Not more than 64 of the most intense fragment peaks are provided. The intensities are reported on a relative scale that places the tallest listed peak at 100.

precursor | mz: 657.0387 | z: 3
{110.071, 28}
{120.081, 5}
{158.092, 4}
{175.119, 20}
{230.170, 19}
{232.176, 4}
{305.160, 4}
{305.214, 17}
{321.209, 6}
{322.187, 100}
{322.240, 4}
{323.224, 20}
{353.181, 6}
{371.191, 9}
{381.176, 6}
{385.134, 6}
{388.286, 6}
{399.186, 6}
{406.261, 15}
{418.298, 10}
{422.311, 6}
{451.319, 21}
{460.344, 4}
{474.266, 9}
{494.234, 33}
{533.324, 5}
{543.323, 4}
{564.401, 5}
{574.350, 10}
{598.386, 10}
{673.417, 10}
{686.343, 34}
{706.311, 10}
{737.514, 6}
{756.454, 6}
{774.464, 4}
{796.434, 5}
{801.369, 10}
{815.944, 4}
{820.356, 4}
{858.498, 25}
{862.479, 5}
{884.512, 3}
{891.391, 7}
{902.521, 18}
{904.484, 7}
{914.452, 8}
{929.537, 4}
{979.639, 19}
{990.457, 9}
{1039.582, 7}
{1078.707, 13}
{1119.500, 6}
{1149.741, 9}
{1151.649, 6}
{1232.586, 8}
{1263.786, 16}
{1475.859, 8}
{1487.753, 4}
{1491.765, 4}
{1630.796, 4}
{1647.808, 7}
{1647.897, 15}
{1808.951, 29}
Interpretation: (tmtpro)-K(tmtpro)IEVANPDGDFR
Confidence in the match: 99%
Chemical formula: C75[13C]14H143N19[15N]4O26 | Precursor mass error: +0.9 ppm | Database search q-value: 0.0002 | Taxon: Mus musculus | Neutral mass: 1968.094 Da | Stretches of unproven order: P7-D8, G9-D10
Labelled peaks:
{110.071, 28} [?]
{120.081, 5} [F immonium]
{158.092, 4} [y1-NH3+]
{175.119, 20} [y1+]
{230.170, 19} [?]
{232.176, 4} [?]
{305.160, 4} [y2-NH3+]
{305.214, 17} [cleaved tag]
{321.209, 6} [?]
{322.187, 100} [y2+]
{322.240, 4} [?]
{323.224, 20} [?]
{353.181, 6} [?]
{371.191, 9} [?]
{381.176, 6} [?]
{385.134, 6} [int(PDGD)]
{388.286, 6} [?]
{399.186, 6} [?]
{406.261, 15} [?]
{418.298, 10} [?]
{422.311, 6} [?]
{451.319, 21} [?]
{460.344, 4} [?]
{474.266, 9} [?]
{494.234, 33} [y4+]
{533.324, 5} [?]
{543.323, 4} [?]
{564.401, 5} [?]
{574.350, 10} [?]
{598.386, 10} [?]
{673.417, 10} [?]
{686.343, 34} [?]
{706.311, 10} [y6+]
{737.514, 6} [b1+]
{756.454, 6} [?]
{774.464, 4} [?]
{796.434, 5} [?]
{801.369, 10} [?]
{815.944, 4} [b10-NH3++]
{820.356, 4} [y7+]
{858.498, 25} [?]
{862.479, 5} [?]
{884.512, 3} [?]
{891.391, 7} [y8+]
{902.521, 18} [?]
{904.484, 7} [?]
{914.452, 8} [?]
{929.537, 4} [?]
{979.639, 19} [b3+]
{990.457, 9} [y9+]
{1039.582, 7} [?]
{1078.707, 13} [b4+]
{1119.500, 6} [y10+]
{1149.741, 9} [b5+]
{1151.649, 6} [?]
{1232.586, 8} [y11+]
{1263.786, 16} [b6+]
{1475.859, 8} [b8+]
{1487.753, 4} [?]
{1491.765, 4} [?]
{1630.796, 4} [?]
{1647.808, 7} [?]
{1647.897, 15} [?]
{1808.951, 29} [?]

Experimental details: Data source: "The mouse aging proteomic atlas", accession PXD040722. Species: Mus musculus. Experimental condition: strain: C57BL/6J; genotype: wild type; mixed in run: ages 6, 15, 24 and 30 months. Proteins were cut into peptides with trypsin. Acquisition was done on Orbitrap Fusion Lumos.